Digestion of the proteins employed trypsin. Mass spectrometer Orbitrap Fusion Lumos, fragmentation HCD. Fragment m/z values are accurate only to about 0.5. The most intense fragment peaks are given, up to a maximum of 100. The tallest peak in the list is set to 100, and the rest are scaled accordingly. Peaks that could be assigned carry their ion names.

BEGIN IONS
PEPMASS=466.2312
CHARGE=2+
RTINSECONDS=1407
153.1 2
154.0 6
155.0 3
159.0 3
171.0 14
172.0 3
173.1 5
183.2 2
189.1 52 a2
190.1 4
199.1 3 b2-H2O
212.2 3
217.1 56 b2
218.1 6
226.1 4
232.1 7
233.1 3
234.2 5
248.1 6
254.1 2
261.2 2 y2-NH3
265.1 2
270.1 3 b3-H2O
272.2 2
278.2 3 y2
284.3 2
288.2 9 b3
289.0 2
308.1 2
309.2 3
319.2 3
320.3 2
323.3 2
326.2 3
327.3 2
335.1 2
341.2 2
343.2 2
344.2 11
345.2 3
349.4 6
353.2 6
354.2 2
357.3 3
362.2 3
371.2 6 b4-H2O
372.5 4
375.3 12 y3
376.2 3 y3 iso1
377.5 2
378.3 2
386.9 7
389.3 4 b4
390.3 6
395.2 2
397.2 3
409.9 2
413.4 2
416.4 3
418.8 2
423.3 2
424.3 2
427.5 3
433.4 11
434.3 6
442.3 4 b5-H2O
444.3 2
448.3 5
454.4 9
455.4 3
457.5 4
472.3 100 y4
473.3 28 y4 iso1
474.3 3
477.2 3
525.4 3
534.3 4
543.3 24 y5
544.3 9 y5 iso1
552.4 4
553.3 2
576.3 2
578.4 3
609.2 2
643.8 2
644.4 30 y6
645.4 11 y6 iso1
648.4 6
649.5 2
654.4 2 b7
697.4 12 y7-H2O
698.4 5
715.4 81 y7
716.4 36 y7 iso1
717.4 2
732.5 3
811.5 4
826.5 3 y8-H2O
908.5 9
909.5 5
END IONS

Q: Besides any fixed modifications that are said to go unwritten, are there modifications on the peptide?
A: No modifications to list.

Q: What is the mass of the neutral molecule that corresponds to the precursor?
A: 930.448 Da = 2 × (m/z − 1.00728).

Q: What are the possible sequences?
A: SEATAPPMK - confident, 99%